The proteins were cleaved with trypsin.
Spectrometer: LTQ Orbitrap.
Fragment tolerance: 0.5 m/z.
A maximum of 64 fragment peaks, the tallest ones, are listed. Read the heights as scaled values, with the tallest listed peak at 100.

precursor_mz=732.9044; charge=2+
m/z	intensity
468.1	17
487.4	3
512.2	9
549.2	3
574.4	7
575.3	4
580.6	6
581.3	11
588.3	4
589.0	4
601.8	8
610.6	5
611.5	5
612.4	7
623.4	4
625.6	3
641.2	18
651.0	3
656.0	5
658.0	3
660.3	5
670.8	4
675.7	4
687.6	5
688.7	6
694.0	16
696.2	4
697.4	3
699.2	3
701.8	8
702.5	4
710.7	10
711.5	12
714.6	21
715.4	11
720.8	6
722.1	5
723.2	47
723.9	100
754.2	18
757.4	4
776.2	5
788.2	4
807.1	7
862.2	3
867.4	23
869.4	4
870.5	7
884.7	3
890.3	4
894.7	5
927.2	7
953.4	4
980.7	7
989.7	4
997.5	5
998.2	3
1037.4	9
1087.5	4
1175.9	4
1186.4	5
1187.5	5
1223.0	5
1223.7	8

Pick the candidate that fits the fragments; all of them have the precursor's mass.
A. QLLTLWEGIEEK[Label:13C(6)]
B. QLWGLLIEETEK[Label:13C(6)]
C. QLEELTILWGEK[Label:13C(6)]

Answer B: QLWGLLIEETEK[Label:13C(6)]. The b and y ion matches total 5 for A, 10 for B and 3 for C.

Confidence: 0.99
Peak assignments:
468.1  b4-NH3
512.2  y4
581.3  b5-NH3
641.2  y5
711.5  b6
723.9  prec-H2O^2
754.2  y6
867.4  y7
953.4  b8
1037.4  y9
1223.7  y10